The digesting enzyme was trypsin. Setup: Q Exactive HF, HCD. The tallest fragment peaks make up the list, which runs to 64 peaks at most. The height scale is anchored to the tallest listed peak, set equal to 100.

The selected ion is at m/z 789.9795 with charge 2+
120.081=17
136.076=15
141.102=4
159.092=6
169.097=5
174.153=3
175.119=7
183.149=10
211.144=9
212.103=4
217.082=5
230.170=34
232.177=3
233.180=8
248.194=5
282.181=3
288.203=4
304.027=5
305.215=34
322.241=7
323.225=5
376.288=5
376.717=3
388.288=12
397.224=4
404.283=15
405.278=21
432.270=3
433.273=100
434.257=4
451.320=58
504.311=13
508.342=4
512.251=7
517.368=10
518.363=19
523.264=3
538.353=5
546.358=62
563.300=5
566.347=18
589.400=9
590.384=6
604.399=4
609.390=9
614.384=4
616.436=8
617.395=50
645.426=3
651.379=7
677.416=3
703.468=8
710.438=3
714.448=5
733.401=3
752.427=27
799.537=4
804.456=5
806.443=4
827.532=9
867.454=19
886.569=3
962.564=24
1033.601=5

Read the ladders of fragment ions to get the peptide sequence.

The 2+ precursor at m/z 789.9795 corresponds to a neutral mass of 1577.944 Da.

Reading from the C-terminal end, the y series starts at water plus a proton (19.018):
y1 451.320: +432.302 = K(+304.21)
y2 566.347: +115.027 = D
y3 752.427: +186.080 = W
y5 962.564: +210.137 = a gap, perhaps L/I + P
y6 1033.601: +71.037 = A
From the final y ion to the full peptide (MH+): 545.35 = a gap, perhaps L/I + Q, after taking off the terminal +304.21

Reading from the N-terminal end, the b series starts at a proton (1.007):
b1 433.273: +432.266 = Q with the terminal +304.21
b2 546.358: +113.085 = L/I
b3 617.395: +71.037 = A
b4 714.448: +97.053 = P
b5 827.532: +113.084 = L/I
Between the last b ion and the whole peptide (MH+ - H2O): 733.41 = a stretch that the mass alone does not identify

Matched peptide: (+304.21)-QLAPIWDK(+304.21). Calculated mass: 1577.943 Da. Caveat: nothing in these steps tells L from I.

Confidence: 99%
Matched peaks: 141.102 int. AP-CO; 159.092 immonium W; 169.097 int. AP; 183.149 int. PI-CO; 211.144 int. PI; 282.181 int. LAP; 305.215 tag ion; 397.224 int. PIW; 405.278 a1; 433.273 b1; 451.320 y1; 512.251 int. PIWD; 518.363 a2; 546.358 b2; 566.347 y2; 589.400 a3; 617.395 b3; 714.448 b4; 752.427 y3; 799.537 a5; 827.532 b5; 962.564 y5; 1033.601 y6